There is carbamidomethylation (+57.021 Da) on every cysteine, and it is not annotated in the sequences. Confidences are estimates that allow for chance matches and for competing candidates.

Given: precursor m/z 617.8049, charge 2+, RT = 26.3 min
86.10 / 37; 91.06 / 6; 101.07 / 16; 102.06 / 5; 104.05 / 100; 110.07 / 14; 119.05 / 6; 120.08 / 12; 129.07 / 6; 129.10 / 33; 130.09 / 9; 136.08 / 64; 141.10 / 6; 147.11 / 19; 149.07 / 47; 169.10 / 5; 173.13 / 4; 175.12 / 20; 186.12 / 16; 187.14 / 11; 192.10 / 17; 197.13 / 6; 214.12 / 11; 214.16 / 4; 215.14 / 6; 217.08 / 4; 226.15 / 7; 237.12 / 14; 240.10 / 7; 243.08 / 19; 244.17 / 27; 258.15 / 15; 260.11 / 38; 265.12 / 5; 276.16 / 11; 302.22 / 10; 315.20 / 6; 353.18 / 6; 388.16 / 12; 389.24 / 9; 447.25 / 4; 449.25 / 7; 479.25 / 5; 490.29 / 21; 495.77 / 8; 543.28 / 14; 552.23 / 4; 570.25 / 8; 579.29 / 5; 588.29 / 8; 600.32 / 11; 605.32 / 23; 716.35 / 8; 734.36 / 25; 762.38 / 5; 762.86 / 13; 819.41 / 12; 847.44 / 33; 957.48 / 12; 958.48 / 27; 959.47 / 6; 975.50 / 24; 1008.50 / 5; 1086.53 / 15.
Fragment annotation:
147.11 y1 +K
276.16 y2 +T(+27.99)
389.24 y3 +L
490.29 y4 +T
605.32 y5 +D
734.36 y6 +E
847.44 y7 +L
975.50 y8 +Q
260.11 b2 +MQ
388.16 b3 +Q
129.10 y1-H2O
130.09 y1-NH3
258.15 y2-H2O
588.29 y5-NH3
716.35 y6-H2O
957.48 y8-H2O
958.48 y8-NH3
479.25 y8-H2O(2+)
1086.53 y9-NH3
543.28 y9-H2O(2+)
243.08 b2-NH3
187.14 internal TL-CO
197.13 internal TL-H2O
215.14 internal TL
217.08 internal DT
86.10 imm. L/I
101.07 imm. Q
102.06 imm. E
104.05 imm. M
Hits:
* MQQLEDTLT(+27.99)K (90%)
Modifications: formylation on T9 | Molecular formula: C51H87N13O20S | Matched intensity: 58% | Backbone bonds with an ion: 8 of 9 | Precursor neutral mass: 1233.595 Da | Residues the ladder does not order: M1-Q2

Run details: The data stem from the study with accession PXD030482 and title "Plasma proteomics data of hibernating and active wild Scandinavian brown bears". Organism(s): Ursus arctos arctos. EDTA plasma denatured with deoxycholate, reduced, alkylated, 50K MWCO filtration, permeate trypsin digested, StageTip desalted; nanoLC (C18, 60 min gradient) Q Exactive HF, data-dependent top-20 HCD, positive mode. Sample details: material: blood plasma (EDTA); extract: 50K MWCO filter permeate. Proteins were subjected to digestion with trypsin. Acquisition details: instrument Q Exactive HF, fragmentation HCD.